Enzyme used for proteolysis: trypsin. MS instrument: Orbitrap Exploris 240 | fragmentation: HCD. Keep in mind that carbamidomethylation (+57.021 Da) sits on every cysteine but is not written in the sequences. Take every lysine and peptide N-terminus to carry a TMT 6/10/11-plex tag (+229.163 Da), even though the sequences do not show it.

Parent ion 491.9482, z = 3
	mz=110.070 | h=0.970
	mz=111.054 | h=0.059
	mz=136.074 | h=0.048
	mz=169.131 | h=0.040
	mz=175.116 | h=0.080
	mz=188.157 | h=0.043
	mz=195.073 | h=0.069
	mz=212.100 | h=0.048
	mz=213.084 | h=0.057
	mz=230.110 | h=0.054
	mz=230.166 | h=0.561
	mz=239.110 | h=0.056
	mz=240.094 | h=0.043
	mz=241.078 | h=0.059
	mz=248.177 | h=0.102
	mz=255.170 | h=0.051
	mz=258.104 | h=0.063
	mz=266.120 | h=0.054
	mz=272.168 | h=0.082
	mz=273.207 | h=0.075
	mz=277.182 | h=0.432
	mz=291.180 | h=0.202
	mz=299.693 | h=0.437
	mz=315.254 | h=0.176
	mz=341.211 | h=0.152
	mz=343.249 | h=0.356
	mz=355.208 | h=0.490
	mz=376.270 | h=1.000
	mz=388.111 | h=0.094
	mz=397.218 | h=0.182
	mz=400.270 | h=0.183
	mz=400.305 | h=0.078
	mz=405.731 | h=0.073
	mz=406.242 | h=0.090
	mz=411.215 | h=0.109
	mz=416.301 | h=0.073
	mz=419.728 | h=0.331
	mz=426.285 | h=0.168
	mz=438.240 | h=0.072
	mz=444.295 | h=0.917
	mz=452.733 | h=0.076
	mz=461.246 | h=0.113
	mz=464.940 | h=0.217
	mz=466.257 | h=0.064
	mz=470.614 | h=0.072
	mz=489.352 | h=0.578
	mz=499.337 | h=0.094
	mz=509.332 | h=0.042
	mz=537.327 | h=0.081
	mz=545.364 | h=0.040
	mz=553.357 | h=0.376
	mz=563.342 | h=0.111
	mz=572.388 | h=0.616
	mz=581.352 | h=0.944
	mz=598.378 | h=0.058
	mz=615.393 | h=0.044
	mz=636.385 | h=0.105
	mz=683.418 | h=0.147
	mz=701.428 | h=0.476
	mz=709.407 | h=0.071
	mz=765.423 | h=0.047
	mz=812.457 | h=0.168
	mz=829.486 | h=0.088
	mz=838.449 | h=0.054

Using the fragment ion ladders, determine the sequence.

Precursor: m/z 491.9482; charge: 3+; neutral mass: 1472.823 Da.

The y ladder begins at 19.018 (water plus a proton) and is read from the C-terminus:
y1 376.270: +357.252 = K(+229.16)
y2 489.352: +113.082 = L/I
y3 636.385: +147.033 = M(+15.99)
y4 765.423: +129.038 = E
From the last y ion to the whole peptide (MH+): 708.41 = a gap of unknown composition

b series, read from the N-terminus, beginning at a proton (1.007):
b1 343.249: +342.242 = L/I with the terminal +229.16
b2 444.295: +101.046 = T
b3 581.352: +137.057 = H
b4 709.407: +128.055 = Q
b5 838.449: +129.042 = E
Subtract the last b ion from the whole peptide (MH+, less water): 617.37 = a gap of unknown composition

Matched peptide: ITHQEM[Oxidation]IK. Calculated mass: 1472.843 Da. The mass differences alone cannot distinguish L from I.

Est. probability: 99%
Assignments: immonium H (110.070) | internal QE-CO (230.110) | intact tag (230.166) | internal TH (239.110) | internal QE-H2O (240.094) | internal QE (258.104) | internal HQ (266.120) | b3²⁺ (291.180) | a1 (315.254) | b1 (343.249) | b4²⁺ (355.208) | y1 (376.270) | b5-NH3²⁺ (411.215) | a2 (416.301) | b5²⁺ (419.728) | b2-H2O (426.285) | y5-H2O²⁺ (438.240) | b2 (444.295) | parent-CH4SO³⁺ (470.614) | y2 (489.352) | a3 (553.357) | b3-H2O (563.342) | y3-CH4SO (572.388) | b3 (581.352) | y3 (636.385) | y4-CH4SO (701.428) | b4 (709.407) | y4 (765.423) | y5-CH4SO (829.486) | b5 (838.449)